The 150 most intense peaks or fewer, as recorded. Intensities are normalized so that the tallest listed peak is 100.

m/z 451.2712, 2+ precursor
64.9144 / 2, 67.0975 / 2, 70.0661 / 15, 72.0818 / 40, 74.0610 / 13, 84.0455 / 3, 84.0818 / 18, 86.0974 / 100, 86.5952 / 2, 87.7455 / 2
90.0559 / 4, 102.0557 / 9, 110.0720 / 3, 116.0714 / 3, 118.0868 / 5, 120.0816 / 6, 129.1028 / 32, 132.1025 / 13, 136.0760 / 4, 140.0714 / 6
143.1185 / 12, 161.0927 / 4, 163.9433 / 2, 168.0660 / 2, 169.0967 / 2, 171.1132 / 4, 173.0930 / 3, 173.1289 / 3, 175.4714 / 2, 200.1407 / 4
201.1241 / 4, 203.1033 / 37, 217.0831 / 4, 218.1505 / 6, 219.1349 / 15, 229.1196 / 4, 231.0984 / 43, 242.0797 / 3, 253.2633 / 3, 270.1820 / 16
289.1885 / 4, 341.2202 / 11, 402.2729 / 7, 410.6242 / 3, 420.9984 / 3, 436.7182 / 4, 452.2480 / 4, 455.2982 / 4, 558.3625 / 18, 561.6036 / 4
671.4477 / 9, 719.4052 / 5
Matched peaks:
90.0559,y1
218.1505,y2
289.1885,y3
402.2729,y4
558.3625,y6
671.4477,y7
231.0984,b2
200.1407,y2-H2O
201.1241,y2-NH3
74.0610,a1
203.1033,a2
143.1185,int IG-CO
171.1132,int IG
270.1820,int IGV
341.2202,int GVLA
72.0818,imm V
84.0455,imm E-H2O
84.0818,imm K-NH3
86.0974,imm L/I
102.0557,imm E
Rank 1: TEIGVLAKA (99%)
Modifications: none; Chemical formula: C40H72N10O13; Precursor mass error: -0.2 ppm; Explained intensity: 68%; Protein: GTP:AMP phosphotransferase AK3, mitochondrial (AK3, Q9UIJ7); Residues: 50-58; Organism: Homo sapiens; Neutral mass: 900.528 Da; Order not shown by the fragments: T1-E2, G4-V5

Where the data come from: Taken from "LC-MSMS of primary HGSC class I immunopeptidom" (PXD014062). organism=Homo sapiens. Sample conditions: material: ovarian tumor tissue; clinical group: high-grade serous ovarian carcinoma; extract: MHC class I immunoprecipitated peptides (W6/32). The peptides were analyzed without enzymatic digestion. Source instrument: Q Exactive HF.